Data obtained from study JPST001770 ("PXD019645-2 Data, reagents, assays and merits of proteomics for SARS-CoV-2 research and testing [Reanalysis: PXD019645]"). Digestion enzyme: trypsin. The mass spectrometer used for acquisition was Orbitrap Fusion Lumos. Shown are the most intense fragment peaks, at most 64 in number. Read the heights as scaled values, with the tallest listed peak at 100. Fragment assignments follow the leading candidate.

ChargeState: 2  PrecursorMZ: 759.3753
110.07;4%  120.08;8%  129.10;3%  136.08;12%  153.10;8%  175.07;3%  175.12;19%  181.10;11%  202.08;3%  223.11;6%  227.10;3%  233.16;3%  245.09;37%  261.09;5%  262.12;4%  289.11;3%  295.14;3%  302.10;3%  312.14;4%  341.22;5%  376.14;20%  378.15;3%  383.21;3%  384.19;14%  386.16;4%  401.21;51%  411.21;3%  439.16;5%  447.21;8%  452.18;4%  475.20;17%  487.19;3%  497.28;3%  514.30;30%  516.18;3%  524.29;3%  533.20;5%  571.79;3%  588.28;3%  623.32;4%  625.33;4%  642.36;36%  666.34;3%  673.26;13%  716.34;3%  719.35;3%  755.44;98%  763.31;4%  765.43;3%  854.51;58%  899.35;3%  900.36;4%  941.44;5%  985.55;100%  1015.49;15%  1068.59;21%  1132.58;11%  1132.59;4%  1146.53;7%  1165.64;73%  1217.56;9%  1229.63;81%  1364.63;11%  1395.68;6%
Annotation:
175.12	y1
401.21	y3
514.30	y4
642.36	y5
755.44	y6
854.51	y7
985.55	y8
1132.58	y9
1229.63	y10
175.07	b2
289.11	b3
386.16	b4
533.20	b5
763.31	b7
384.19	y3-NH3
497.28	y4-NH3
625.33	y5-NH3
1068.59	y9-CH4SO
1165.64	y10-CH4SO
516.18	b5-NH3
202.08	SN internal
227.10	PE internal
245.09	PM[Oxidation] internal
341.22	VLQ internal
376.14	PM[Oxidation]M internal
378.15	M[Oxidation]MV internal
475.20	PM[Oxidation]MV internal
588.28	PM[Oxidation]MVL internal
716.34	PM[Oxidation]MVLQ internal
Best candidate: SSNPM[Oxidation]MVLQLPER - 99%
PTMs: oxidation on M5 | Molecular formula: C63H108N18O21S2 | Calculated mass: 1516.7378 Da | Bond coverage: 10 of 12